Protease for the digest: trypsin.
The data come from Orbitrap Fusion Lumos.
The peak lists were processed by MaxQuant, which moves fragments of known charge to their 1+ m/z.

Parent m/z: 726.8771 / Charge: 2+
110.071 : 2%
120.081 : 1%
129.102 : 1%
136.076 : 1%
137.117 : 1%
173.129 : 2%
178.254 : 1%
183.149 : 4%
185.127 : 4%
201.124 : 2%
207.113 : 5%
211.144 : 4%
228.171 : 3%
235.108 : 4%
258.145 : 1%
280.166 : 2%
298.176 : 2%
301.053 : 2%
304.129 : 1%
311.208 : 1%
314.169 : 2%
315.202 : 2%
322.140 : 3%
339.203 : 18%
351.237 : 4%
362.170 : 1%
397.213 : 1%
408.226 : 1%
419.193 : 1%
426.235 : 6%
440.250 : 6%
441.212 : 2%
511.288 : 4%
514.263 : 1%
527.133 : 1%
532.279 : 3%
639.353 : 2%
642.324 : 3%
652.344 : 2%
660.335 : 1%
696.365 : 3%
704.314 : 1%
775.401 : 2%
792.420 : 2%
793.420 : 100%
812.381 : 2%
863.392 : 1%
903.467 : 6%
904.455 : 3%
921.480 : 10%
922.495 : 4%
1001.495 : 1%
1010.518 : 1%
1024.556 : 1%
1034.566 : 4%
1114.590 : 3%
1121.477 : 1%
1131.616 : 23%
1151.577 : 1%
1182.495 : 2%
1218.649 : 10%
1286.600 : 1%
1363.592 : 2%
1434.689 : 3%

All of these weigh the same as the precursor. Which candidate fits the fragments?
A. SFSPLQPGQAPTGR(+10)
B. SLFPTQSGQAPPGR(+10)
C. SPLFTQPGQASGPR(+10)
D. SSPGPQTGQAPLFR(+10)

Choice A, SFSPLQPGQAPTGR(+10). Matched b and y ions: 15 for A, 3 for B, 4 for C and 1 for D.

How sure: 98%
Matched peaks:
120.08	imm. F
183.15	internal PL-28
185.13	y_1
207.11	a_2
211.14	internal PL
235.11	b_2
280.17	internal SPL-18
298.18	internal SPL
304.13	b_3-18
322.14	b_3
339.20	internal PLQ
397.21	y_8^2
419.19	b_4
426.24	internal SPLQ
440.25	y_4
511.29	y_5
514.26	b_5-18
532.28	b_5
642.32	b_6-18
660.34	b_6
696.37	y_7
793.42	y_8
903.47	y_9-18
904.46	y_9-17
921.48	y_9
1034.57	y_10
1114.59	y_11-17
1131.62	y_11
1218.65	y_12